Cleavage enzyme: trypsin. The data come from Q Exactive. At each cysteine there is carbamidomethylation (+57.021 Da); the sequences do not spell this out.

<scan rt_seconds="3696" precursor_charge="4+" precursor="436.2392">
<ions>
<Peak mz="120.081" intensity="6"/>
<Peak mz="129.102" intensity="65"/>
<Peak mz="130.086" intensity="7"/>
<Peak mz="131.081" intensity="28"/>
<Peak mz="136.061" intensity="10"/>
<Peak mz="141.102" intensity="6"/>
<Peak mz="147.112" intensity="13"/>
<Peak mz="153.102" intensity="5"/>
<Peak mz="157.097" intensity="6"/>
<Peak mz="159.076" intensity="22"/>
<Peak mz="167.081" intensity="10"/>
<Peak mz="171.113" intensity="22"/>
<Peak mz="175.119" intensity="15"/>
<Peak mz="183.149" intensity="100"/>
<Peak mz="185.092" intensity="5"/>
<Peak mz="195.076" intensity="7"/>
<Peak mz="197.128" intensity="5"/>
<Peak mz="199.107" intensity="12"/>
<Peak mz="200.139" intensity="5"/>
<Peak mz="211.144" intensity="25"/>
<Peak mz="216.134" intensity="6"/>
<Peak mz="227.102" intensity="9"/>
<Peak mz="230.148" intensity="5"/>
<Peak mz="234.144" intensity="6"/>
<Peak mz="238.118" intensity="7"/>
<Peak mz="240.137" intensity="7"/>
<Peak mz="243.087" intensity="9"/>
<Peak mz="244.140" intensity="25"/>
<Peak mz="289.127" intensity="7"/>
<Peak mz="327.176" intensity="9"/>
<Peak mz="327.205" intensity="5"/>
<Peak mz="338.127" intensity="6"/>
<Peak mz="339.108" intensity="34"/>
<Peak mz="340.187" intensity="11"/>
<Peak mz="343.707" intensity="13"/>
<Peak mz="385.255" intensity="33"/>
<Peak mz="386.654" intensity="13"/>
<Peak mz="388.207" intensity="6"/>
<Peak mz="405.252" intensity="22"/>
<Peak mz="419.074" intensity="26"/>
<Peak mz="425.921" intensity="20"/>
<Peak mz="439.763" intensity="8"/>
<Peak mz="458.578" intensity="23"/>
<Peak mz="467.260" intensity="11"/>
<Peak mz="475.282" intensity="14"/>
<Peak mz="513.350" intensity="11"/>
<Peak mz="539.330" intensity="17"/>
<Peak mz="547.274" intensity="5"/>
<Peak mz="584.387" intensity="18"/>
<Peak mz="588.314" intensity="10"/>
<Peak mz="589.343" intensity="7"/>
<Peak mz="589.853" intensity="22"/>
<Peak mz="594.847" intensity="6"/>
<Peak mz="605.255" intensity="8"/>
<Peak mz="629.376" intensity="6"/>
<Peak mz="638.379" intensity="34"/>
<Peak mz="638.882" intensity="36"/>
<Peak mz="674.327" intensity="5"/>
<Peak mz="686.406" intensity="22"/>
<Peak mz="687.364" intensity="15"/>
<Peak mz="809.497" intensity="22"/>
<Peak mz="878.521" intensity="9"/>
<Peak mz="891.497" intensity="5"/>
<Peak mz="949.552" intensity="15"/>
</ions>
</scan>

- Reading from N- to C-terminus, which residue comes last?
  R (arginine).

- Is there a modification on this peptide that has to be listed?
  Yes, the peptide has phosphorylation on S9.

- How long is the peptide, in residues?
  Length: 16 residues.

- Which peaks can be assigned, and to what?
  638.882 (y12-H3PO4²⁺ isotope), 638.379 (y12-H3PO4²⁺), 385.255 (y3), 131.081 (a2), 458.578 (y12³⁺), 159.076 (b2), 589.853 (y11-H3PO4²⁺), 809.497 (y7), 405.252 (y7²⁺), 584.387 (y5), 539.330 (y10-H3PO4²⁺), 687.364 (y12²⁺), 949.552 (y9-H3PO4), 175.119 (y1), 475.282 (y9-H3PO4²⁺), 513.350 (y4), 588.314 (y10²⁺), 878.521 (y8-H3PO4), 439.763 (y8-H3PO4²⁺), 238.118 (b3-H2O)

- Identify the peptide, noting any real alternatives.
  ASPLPTKAS[Phospho]PQAKPLR (confidence 99%)

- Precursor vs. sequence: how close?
  Error in ppm: -0.6 (calculated m/z 436.2395).

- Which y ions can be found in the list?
  y1, y3, y4, y5, y7, y10 and y12.